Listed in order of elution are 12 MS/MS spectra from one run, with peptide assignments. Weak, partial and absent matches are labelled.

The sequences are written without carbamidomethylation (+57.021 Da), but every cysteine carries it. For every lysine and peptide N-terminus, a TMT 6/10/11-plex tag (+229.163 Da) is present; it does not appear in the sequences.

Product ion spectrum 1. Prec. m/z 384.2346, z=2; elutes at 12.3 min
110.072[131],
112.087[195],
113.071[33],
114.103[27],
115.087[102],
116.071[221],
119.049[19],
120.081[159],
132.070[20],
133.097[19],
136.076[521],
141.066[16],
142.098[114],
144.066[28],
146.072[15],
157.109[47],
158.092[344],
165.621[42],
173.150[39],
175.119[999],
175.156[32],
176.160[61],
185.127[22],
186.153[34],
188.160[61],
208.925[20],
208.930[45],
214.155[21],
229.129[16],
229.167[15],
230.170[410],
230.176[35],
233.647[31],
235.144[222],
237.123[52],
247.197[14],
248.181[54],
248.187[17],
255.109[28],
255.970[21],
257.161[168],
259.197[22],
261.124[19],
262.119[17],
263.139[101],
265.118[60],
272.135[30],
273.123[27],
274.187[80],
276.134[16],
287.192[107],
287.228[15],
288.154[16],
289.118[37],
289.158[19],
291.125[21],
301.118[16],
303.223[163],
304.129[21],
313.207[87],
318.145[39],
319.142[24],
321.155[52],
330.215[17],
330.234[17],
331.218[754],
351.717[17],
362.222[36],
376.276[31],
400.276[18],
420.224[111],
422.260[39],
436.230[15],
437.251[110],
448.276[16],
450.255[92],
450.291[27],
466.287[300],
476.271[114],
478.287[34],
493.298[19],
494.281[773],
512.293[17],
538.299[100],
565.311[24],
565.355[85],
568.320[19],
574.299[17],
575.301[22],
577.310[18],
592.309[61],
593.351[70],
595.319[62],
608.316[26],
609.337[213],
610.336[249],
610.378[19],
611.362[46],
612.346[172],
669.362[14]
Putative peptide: no peptide assigned

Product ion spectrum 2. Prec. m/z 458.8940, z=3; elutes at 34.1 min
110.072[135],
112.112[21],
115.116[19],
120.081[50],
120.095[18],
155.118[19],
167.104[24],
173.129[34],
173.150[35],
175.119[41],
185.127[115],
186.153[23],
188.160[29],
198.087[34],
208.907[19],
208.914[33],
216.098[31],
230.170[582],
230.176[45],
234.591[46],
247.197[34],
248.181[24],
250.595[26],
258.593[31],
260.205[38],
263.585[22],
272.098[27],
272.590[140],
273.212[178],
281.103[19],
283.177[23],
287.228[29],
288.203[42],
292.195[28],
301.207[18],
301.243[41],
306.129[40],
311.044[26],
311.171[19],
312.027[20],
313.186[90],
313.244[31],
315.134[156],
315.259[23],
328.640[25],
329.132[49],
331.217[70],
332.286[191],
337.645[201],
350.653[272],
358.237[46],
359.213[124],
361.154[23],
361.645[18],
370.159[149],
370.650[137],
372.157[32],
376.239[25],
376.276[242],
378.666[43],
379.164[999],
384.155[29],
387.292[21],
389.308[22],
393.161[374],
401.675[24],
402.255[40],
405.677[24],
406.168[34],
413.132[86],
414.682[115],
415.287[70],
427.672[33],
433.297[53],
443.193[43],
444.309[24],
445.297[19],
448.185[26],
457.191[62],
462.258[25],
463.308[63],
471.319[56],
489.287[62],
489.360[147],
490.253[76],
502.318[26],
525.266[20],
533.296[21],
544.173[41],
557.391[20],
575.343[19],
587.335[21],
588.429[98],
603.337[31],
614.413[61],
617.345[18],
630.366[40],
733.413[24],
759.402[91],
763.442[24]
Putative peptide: not identified

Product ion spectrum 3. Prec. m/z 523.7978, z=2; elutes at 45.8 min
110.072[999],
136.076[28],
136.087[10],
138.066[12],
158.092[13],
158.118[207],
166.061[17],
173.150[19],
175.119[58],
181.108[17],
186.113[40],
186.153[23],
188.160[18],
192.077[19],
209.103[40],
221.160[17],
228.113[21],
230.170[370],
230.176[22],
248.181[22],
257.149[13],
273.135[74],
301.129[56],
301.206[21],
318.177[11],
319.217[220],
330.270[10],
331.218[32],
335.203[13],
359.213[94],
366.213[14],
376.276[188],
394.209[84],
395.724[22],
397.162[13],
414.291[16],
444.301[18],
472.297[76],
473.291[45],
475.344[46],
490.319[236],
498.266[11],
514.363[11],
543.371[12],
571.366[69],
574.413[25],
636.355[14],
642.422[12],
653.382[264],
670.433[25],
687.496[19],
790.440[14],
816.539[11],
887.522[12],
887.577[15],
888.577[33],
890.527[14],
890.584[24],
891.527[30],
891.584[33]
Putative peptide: no confident match

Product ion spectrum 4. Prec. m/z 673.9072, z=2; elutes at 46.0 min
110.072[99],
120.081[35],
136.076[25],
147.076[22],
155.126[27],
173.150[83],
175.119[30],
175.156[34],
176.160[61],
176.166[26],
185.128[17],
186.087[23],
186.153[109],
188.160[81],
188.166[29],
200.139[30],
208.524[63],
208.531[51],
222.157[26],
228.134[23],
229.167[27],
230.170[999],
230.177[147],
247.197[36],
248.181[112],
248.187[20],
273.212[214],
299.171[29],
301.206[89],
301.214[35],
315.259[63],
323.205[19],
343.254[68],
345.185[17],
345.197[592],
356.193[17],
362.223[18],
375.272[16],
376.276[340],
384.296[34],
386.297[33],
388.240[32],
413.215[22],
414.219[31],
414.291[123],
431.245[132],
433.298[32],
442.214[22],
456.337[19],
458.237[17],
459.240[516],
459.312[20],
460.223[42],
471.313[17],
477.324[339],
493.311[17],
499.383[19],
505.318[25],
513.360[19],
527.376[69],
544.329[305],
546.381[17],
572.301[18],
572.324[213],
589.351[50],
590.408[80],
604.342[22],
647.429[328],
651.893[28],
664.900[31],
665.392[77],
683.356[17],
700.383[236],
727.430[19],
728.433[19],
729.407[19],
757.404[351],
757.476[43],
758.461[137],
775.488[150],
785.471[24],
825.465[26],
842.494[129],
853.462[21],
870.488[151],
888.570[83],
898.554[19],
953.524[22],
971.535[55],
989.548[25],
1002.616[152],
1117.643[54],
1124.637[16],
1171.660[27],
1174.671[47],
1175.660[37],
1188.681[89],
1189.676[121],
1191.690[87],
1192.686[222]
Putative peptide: not identified

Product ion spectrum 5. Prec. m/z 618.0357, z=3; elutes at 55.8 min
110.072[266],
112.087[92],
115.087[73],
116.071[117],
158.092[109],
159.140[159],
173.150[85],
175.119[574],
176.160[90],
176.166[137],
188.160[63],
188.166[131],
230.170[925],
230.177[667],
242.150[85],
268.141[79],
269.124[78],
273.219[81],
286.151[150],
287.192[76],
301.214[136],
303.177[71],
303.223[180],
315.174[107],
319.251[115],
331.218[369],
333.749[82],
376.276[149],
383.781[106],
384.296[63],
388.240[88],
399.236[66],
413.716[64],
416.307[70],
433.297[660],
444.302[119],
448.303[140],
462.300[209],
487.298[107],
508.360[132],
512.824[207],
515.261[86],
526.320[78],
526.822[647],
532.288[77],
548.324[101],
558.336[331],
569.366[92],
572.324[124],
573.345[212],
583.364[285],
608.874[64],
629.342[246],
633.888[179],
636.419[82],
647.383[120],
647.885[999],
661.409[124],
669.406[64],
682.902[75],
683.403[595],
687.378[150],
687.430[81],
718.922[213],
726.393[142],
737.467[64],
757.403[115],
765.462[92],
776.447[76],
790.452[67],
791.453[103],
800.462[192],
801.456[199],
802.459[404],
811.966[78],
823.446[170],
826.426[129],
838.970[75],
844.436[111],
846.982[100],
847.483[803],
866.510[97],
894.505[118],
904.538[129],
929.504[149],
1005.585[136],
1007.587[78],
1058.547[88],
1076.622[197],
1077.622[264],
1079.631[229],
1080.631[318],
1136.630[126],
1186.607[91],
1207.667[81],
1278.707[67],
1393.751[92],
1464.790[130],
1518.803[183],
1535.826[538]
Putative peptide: DVVEQHKAALQR
Assignment confidence: long shot, 25%
Marked peaks: imm(H) = 110.072, imm(R-NH3) = 112.087, y1-NH3 = 158.092, y1 = 175.119, tag ion = 230.170, y2-NH3 = 286.151, y2 = 303.177, y3-NH3 = 399.236, y4 = 487.298, y7++ = 526.822, y5 = 558.336, b7++ = 647.885, b8++ = 683.403, b9++ = 718.922
Apparently also in the isolation window: TIELDGK (2+, m/z 617.38): y1 = 376.276, y2 = 433.297, b2 = 444.302, y3 = 548.324, b3 = 573.345, y4 = 661.409, y5 = 790.452, b5 = 801.456

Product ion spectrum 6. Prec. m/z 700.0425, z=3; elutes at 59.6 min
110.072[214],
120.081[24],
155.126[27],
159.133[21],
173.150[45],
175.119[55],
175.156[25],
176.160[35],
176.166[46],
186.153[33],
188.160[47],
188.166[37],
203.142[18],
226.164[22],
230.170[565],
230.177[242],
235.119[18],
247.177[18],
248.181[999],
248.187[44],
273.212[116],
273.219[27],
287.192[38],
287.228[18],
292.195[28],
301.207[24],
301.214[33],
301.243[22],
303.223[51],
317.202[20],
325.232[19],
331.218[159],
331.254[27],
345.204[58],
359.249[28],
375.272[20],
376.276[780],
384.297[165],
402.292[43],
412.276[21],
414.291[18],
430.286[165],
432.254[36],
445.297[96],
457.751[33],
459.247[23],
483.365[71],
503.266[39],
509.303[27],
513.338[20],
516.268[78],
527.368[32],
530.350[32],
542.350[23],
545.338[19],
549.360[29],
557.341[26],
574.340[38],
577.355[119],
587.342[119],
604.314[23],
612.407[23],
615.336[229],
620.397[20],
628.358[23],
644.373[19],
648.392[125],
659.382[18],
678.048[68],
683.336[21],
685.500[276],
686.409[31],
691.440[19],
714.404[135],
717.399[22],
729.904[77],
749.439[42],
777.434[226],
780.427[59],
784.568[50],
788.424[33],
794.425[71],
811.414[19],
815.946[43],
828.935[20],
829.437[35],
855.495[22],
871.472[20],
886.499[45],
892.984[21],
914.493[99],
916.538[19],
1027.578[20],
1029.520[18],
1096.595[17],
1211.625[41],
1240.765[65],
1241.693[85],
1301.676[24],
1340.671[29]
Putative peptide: no reliable match

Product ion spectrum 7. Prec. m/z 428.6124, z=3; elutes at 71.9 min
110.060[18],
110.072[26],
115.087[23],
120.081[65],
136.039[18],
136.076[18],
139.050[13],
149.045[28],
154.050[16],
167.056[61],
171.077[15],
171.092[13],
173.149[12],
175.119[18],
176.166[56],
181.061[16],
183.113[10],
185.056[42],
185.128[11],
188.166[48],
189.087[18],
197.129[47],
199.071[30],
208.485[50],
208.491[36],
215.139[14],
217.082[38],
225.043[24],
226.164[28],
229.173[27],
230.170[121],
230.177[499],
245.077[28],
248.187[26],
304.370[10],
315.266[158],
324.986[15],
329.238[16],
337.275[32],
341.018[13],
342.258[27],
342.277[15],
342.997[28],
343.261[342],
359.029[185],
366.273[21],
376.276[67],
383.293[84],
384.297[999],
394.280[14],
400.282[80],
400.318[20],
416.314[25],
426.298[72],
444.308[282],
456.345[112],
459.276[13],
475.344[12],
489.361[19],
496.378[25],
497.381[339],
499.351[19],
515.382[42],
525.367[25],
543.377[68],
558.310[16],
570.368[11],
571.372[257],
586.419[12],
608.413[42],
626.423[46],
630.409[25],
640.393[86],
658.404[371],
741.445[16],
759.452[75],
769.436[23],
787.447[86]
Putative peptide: no reliable match

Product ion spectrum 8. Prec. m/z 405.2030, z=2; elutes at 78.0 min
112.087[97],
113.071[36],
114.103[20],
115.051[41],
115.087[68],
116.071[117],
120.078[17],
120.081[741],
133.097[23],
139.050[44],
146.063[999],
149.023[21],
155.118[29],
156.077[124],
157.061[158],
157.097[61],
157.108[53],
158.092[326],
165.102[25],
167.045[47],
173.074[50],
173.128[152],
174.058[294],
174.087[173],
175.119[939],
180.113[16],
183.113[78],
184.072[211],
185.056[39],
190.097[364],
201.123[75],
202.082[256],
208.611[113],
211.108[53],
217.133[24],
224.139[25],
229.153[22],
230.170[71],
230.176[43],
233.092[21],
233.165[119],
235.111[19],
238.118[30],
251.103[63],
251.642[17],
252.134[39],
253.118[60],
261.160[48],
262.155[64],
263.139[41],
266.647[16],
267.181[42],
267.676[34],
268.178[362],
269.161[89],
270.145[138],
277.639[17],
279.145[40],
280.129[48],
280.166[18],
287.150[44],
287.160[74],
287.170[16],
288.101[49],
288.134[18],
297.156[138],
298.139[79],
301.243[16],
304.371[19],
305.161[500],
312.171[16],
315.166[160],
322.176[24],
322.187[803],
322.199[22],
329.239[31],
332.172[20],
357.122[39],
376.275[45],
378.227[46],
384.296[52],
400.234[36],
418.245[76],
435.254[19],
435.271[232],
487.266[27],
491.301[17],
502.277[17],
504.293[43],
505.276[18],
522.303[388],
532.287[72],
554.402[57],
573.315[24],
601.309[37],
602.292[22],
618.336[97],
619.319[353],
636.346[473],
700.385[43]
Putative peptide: unknown

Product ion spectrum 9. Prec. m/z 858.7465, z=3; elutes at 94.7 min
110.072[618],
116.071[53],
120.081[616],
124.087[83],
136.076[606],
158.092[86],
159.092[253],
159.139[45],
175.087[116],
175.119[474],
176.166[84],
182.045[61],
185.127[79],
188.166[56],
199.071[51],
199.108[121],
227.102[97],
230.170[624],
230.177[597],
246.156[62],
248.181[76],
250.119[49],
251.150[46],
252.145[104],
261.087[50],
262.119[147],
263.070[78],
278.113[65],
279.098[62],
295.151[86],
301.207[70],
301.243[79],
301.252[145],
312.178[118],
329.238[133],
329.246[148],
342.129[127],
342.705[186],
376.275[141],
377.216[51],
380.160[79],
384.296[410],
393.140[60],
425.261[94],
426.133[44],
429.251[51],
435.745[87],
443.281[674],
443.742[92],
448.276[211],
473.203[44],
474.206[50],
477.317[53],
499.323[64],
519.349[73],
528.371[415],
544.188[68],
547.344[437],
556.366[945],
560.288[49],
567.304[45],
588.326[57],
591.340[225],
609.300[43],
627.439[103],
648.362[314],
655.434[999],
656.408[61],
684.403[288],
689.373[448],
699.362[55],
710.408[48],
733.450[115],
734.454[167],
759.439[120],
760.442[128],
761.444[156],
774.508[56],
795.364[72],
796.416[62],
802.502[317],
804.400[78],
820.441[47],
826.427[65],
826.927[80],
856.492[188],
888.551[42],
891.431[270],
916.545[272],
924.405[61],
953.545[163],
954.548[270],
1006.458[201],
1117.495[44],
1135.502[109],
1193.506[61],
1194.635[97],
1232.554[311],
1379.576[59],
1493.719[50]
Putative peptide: no reliable match

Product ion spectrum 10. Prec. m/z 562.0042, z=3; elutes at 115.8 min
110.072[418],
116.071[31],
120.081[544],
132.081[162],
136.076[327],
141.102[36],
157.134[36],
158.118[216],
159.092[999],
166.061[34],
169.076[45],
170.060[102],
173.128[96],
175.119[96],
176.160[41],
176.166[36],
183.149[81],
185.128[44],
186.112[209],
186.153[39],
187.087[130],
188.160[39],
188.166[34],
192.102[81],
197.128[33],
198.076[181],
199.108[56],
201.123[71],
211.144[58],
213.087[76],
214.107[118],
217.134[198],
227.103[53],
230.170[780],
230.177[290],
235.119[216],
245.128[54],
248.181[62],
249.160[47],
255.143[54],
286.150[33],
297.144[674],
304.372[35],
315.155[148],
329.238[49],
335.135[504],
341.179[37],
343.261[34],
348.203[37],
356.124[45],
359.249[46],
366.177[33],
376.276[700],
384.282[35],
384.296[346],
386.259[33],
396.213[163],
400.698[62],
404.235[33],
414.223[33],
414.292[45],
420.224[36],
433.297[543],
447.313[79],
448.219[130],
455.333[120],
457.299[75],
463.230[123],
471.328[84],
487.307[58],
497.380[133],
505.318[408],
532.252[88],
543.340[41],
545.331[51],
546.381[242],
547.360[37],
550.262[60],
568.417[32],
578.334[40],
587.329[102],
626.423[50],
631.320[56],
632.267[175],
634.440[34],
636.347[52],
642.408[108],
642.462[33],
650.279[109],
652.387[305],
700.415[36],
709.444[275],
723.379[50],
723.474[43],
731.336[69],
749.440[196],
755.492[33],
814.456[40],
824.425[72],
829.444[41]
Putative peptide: no reliable match

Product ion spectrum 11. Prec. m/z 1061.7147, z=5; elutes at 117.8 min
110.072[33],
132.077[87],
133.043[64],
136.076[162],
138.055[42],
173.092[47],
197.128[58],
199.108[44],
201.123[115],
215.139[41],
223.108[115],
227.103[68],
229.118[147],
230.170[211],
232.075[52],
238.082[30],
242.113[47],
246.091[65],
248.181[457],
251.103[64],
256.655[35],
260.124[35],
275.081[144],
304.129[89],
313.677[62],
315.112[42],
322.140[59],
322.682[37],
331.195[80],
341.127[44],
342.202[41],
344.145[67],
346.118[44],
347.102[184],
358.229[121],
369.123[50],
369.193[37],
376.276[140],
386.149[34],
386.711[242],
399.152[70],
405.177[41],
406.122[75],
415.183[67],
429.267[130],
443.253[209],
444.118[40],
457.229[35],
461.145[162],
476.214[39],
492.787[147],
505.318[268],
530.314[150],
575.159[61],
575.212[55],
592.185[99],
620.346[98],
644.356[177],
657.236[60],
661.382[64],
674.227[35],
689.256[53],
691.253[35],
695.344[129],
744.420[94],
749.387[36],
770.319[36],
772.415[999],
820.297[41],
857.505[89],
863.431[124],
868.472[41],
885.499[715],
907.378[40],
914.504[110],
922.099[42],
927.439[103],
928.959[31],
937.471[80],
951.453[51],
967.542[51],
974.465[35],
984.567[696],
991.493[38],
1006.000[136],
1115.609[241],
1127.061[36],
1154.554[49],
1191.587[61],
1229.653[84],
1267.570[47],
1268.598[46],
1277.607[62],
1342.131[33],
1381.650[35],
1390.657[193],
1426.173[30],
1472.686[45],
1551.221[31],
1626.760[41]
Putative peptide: no confident match

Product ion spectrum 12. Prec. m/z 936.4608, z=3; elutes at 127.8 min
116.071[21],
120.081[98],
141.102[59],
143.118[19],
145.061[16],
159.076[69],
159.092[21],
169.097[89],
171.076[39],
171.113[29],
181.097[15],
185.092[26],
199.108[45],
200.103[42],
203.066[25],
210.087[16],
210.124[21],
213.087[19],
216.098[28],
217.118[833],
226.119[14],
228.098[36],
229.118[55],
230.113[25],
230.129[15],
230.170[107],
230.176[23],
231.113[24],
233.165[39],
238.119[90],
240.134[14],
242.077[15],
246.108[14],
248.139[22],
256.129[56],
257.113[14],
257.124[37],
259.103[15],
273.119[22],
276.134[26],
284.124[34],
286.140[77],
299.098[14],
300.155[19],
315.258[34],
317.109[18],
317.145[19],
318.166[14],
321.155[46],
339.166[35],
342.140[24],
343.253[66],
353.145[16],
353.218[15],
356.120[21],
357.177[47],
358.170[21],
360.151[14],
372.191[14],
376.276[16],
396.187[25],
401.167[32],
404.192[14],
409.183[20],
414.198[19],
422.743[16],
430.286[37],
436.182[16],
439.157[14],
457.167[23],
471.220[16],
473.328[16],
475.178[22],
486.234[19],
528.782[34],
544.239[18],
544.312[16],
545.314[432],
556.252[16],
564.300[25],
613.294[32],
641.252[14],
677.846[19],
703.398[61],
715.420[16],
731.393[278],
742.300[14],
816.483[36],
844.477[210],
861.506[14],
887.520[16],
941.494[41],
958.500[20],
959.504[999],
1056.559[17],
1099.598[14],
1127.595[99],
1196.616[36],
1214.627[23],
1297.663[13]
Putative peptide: none found

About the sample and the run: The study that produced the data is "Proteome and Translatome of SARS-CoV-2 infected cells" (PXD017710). Taxon: Homo sapiens. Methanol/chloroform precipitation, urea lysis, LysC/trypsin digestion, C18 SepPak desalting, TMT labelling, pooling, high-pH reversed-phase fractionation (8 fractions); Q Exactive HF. Experimental condition: run type: fraction series; material: cells; fraction: 4. Proteolysis was carried out with trypsin. The fragmentation method was HCD, and the measurements were made on Q Exactive HF.